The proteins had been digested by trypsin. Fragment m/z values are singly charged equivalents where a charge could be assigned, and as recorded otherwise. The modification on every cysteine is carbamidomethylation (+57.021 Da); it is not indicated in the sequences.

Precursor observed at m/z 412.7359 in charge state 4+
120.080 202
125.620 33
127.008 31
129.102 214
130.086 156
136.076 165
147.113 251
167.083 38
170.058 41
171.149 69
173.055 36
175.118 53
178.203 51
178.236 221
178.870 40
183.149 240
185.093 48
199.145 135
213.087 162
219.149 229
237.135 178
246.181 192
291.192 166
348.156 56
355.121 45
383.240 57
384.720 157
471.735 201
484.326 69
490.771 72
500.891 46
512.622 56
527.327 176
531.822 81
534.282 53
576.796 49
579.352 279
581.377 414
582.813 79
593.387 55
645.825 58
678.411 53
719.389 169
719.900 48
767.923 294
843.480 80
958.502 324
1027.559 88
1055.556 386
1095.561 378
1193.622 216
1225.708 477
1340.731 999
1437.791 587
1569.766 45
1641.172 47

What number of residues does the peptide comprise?
Number of residues: 14.

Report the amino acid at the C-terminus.
That is lysine (K).

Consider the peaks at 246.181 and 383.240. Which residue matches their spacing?
Measured gap 137.059 versus residue mass 137.059: a match to histidine (H).

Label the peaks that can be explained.
129.102: y1-H2O
130.086: y1-NH3
136.076: immonium Y
147.113: y1
183.149: a2
185.093: int(PD-CO)
213.087: int(PD)
237.135: int(HV)
246.181: y2
383.240: y3
531.822: y9++
576.796: b10++
593.387: y5
719.389: y12++
767.923: y13++
1027.559: a9
1055.556: b9
1225.708: y10
1340.731: y11
1437.791: y12

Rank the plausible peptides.
  LPPDYAIREPIHVK: 99%

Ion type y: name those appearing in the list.
y1, y2, y3, y5, y9, y10, y11, y12 and y13.

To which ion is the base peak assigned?
m/z: 1340.731 | Ion: y11 | Description: the last 11 residues (DYAIREPIHVK), charge 1+

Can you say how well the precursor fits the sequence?
Computed m/z 412.7359, giving 0.0 ppm error.

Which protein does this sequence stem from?
Sortilin-related receptor (LOC113495973, A0A7E5VR08, Trichoplusia ni), residues 1913 to 1926.